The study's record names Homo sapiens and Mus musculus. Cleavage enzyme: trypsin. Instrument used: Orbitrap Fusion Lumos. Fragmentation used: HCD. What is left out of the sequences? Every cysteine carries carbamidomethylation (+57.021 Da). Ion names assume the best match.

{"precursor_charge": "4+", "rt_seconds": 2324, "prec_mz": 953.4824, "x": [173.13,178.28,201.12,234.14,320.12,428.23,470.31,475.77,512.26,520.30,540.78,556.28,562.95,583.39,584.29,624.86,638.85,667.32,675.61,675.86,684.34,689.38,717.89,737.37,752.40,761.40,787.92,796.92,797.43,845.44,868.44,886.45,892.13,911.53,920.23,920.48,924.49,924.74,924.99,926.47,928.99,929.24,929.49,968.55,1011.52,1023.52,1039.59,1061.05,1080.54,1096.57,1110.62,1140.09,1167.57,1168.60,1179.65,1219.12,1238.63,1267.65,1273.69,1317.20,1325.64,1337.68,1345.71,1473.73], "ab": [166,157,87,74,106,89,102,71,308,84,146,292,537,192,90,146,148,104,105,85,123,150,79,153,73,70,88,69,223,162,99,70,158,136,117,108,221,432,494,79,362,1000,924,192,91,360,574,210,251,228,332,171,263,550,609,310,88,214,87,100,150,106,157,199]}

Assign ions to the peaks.
173.13 a(2), 201.12 b(2), 234.14 y(2), 428.23 y(4), 470.31 b(4), 475.77 b(10)-H2O²⁺, 512.26 y(10)²⁺, 520.30 b(11)²⁺, 540.78 y(11)²⁺, 556.28 y(6), 583.39 b(5), 584.29 y(12)²⁺, 638.85 b(14)-H3PO4²⁺, 667.32 y(7)-NH3, 684.34 y(7), 689.38 b(15)-H3PO4²⁺, 717.89 b(16)-H3PO4²⁺, 761.40 b(17)-H3PO4²⁺, 796.92 b(18)-H3PO4²⁺, 797.43 y(8), 845.44 y(27)³⁺, 911.53 b(9), 926.47 y(9), 928.99 parent-H3PO4⁴⁺, 929.24 parent-H3PO4⁴⁺ M+1, 929.49 parent-H3PO4⁴⁺ M+2, 968.55 b(10), 1011.52 y(21)²⁺, 1023.52 y(10), 1039.59 b(11), 1061.05 y(22)²⁺, 1080.54 y(11), 1096.57 y(23)²⁺, 1110.62 b(12), 1140.09 y(24)²⁺, 1167.57 y(12), 1168.60 y(25)²⁺, 1179.65 b(13)-H3PO4, 1219.12 y(26)²⁺, 1267.65 y(27)²⁺, 1273.69 b(28)-H3PO4²⁺, 1317.20 b(29)-H3PO4²⁺, 1325.64 y(14), 1337.68 y(29)-H3PO4²⁺, 1345.71 b(30)-H3PO4²⁺, 1473.73 y(33)-H3PO4²⁺

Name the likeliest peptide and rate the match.
TVIRLPSGSGAAS(ph)PTGSAVDIRAGAISASGPELQGAGHSK
Estimated probability: 99%
Alternative assignments: none found

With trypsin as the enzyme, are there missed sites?
Cleavage was missed after R4 and R22, for a total of 2.

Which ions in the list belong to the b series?
b2, b4, b5, b9, b10, b11 and b12.

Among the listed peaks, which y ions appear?
y2, y4, y6, y7, y8, y9, y10, y11, y12, y14, y21, y22, y23, y24, y25, y26 and y27.

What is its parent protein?
Neuroblast differentiation-associated protein AHNAK (AHNAK, Q09666, Homo sapiens), residues 204 to 243.